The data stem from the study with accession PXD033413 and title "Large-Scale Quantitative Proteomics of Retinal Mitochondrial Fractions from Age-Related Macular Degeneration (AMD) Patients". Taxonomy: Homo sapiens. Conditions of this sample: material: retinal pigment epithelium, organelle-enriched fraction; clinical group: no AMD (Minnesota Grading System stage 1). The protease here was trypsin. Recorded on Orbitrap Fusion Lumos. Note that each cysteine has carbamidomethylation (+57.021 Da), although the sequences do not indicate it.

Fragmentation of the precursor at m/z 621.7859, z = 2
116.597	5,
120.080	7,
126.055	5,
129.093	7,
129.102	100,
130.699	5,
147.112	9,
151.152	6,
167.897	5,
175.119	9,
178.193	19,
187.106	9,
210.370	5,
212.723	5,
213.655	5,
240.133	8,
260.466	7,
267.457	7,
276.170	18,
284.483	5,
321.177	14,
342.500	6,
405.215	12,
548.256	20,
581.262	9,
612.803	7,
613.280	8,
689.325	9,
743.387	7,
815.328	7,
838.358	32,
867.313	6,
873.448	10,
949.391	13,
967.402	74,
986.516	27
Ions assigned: y1 +K (147.112), y3 +SS (321.177), y5 +ME (581.262), y8 +GAE (838.358), y9 +E (967.402), y10²⁺ +K (548.256), b2 +FK (276.170), b3 +E (405.215), y1-H2O (129.102), y9-H2O (949.391), p-NH3²⁺ (613.280), immonium F (120.080)
Top candidate: FKEGAEMESSK
Estimated confidence: confident, 99%
PTMs: none | Error: -2.1 ppm | Intensity explained: 62% | Bonds covered: 6 of 10 | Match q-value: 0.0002 | Protein match: Nucleotide exchange factor SIL1 (SIL1, Q9H173) | Position in protein: 138-148 | Protein's organism: Homo sapiens | Measured neutral mass: 1241.557 Da | Residues the ladder does not order: G4-E6, M7-E8